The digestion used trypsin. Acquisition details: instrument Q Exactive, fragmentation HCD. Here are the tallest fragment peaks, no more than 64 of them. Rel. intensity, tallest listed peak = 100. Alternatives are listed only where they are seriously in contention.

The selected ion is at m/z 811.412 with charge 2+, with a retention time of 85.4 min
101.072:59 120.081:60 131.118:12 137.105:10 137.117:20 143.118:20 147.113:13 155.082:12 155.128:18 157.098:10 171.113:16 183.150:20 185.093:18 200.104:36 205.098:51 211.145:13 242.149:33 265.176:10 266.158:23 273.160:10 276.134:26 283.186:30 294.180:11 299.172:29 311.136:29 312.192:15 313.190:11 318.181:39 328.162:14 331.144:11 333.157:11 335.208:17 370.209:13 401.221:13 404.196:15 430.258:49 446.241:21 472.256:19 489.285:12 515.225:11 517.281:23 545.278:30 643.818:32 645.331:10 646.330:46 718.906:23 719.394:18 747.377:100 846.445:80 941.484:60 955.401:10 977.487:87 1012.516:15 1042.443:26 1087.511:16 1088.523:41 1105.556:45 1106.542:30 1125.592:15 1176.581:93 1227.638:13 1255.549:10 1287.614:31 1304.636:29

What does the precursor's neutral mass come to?
That works out to 1620.809 Da: (m/z − 1.00728) × 2.

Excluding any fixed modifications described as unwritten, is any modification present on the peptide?
Yes, report a heavy SILAC label on K14.

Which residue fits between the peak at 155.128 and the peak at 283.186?
Gap 128.058: glutamine (Q), residue mass 128.059.

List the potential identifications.
* FGIQAQMVTTDFQK(+8.01) [near certain]

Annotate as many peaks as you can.
101.072 (imm. Q); 120.081 (imm. F); 137.117 (y1-H2O); 143.118 (GI-CO internal); 155.128 (y1); 171.113 (GI internal); 200.104 (QA internal); 205.098 (b2); 242.149 (IQ internal); 265.176 (y2-H2O); 266.158 (y2-NH3); 276.134 (FQ internal); 283.186 (y2); 299.172 (GIQ internal); 313.190 (IQA internal); 318.181 (b3); 328.162 (QAQ internal); 331.144 (AQM internal); 370.209 (GIQA internal); 430.258 (y3); 446.241 (b4); 489.285 (a5); 517.281 (b5); 545.278 (y4); 643.818 (y11-H2O²⁺); 645.331 (b6); 646.330 (y5); 747.377 (y6); 846.445 (y7); 977.487 (y8); 1088.523 (y9-NH3); 1105.556 (y9); 1176.581 (y10); 1287.614 (y11-NH3); 1304.636 (y11)

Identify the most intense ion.
Identity of m/z 747.377: y6 - the last 6 residues (TTDFQK), charge 1+.